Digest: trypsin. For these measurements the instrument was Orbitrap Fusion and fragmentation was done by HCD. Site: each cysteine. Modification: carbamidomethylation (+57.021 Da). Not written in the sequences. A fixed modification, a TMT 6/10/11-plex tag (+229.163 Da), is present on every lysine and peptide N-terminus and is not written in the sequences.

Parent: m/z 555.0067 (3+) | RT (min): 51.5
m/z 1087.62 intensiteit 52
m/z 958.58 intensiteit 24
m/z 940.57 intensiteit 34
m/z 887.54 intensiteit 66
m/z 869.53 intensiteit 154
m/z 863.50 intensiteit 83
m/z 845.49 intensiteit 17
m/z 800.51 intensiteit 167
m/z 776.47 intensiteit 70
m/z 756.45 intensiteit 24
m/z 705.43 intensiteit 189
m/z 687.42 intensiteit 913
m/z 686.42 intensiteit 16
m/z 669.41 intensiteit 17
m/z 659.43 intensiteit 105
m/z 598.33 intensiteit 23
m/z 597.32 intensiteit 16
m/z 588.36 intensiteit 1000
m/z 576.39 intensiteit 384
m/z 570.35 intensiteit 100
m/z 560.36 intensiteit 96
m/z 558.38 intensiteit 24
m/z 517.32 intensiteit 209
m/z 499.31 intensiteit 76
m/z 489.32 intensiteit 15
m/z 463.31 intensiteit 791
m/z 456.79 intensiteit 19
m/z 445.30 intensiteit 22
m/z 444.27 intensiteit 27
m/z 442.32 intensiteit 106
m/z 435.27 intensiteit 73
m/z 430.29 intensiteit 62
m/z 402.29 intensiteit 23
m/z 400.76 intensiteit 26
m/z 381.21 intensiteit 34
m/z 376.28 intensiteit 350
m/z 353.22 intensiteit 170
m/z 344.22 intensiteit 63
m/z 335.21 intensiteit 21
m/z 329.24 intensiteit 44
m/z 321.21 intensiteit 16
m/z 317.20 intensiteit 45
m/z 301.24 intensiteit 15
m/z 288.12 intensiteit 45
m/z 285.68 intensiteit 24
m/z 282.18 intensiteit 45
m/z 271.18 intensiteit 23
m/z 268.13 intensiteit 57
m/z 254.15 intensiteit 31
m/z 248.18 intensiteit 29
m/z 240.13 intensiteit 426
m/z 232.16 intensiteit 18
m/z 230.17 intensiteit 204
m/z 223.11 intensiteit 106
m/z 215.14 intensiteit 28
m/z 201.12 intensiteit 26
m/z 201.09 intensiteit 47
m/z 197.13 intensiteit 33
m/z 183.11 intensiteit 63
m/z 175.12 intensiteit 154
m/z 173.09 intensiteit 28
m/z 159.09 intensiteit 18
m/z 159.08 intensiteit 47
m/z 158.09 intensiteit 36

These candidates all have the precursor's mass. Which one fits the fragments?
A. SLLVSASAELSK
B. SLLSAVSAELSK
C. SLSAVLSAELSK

SLSAVLSAELSK, choice C. The b and y ions that match come to 14 for A, 14 for B and 17 for C.

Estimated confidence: almost certain, 99%
Fragment assignments:
- 588.36: b4+
- 687.42: b5+
- 463.31: y2+
- 576.39: y3+
- 376.28: y1+
- 517.32: b3+
- 230.17: intact tag
- 705.43: y4+
- 353.22: y4++
- 800.51: b6+
- 869.53: b7-H2O+
- 659.43: a5+
- 570.35: b4-H2O+
- 560.36: a4+
- 863.50: y6+
- 499.31: b3-H2O+
- 776.47: y5+
- 887.54: b7+
- 183.11: int LS-H2O
- 344.22: y4-H2O++
- 430.29: b2+
- 1087.62: b9+
- 201.09: int AE
- 159.08: int SA
- 288.12: int SAE
- 317.20: b1+
- 940.57: b8-H2O+
- 173.09: int AE-CO
- 201.12: int LS
- 958.58: b8+
- 558.38: y3-H2O+
- 402.29: a2+
- 445.30: y2-H2O+
- 232.16: y2++
- 845.49: y6-H2O+
- 669.41: b5-H2O+
- 489.32: a3+